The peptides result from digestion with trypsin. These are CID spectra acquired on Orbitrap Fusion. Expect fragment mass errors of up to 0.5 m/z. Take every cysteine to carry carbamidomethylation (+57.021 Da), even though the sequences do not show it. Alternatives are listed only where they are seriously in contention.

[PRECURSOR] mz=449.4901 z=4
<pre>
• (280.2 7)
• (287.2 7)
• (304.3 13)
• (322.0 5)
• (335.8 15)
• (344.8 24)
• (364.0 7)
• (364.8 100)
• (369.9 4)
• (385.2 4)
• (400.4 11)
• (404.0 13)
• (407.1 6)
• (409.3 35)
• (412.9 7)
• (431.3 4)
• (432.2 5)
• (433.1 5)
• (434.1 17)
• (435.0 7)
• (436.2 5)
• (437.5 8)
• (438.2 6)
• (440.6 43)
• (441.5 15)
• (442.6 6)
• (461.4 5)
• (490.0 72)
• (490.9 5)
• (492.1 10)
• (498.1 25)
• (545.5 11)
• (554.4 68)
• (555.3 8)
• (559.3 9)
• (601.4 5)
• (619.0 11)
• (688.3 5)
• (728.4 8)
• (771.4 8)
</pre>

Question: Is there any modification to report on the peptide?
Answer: No.

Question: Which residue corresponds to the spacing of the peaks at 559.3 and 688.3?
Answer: Gap 129.0: glutamate (E), residue mass 129.0.

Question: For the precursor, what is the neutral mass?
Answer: 1793.931 Da, where the mass equals 4 times (m/z − 1.00728).

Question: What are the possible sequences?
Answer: FRPGTEEGDYQVKLR
Reliability: firm, 99%

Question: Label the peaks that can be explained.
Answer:
y8++: 490.0
y9++: 554.4
b7++: 409.3
y13+++: 498.1
b6++: 344.8
b2: 304.3
y6++: 404.0
y9-H2O++: 545.5
b7-H2O++: 400.4
y10++: 619.0
b5: 559.3
b2-NH3: 287.2
b5++: 280.2
b6: 688.3
y7++: 461.4

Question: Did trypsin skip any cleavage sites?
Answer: Yes, 1; the enzyme did not cut after K13.

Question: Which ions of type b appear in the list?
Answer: b2, b5, b6 and b7.